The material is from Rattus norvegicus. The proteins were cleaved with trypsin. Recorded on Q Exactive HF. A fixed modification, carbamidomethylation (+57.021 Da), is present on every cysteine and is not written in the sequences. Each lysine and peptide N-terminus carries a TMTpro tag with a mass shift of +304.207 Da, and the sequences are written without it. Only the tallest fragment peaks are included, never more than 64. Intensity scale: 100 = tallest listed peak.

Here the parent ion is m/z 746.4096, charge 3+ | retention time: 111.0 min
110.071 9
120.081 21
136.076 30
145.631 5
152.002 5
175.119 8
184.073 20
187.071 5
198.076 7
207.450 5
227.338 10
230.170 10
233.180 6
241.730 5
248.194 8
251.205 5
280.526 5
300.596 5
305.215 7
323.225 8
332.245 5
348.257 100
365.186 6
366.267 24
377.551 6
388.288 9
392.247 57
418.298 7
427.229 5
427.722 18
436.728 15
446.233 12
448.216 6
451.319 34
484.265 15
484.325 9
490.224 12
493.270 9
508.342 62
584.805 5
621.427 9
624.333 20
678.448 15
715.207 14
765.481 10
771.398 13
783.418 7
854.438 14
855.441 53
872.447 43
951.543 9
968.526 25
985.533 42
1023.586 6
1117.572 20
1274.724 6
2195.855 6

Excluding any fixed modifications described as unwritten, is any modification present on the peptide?
No modifications to list.

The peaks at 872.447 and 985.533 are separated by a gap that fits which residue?
The spacing of 113.086 matches leucine or isoleucine (L/I), whose residue mass is 113.084.

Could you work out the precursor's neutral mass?
The value is 2236.207 Da, the product of (m/z − 1.00728) and 3.

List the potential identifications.
GFDFTLMVAGESGLGK
How sure: confident, 99%
Close rivals: none in contention

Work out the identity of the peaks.
120.081 -> Imm-F; 305.215 -> tag ion; 451.319 -> y1+; 508.342 -> y2+; 621.427 -> y3+; 624.333 -> b3+; 678.448 -> y4+; 765.481 -> y5+; 771.398 -> b4+; 854.438 -> b5-H2O+; 872.447 -> b5+; 951.543 -> y7+; 985.533 -> b6+

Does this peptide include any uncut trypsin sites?
None were missed.

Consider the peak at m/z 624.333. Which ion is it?
m/z 624.333 represents b3+, namely the first 3 residues (GFD), charge 1+.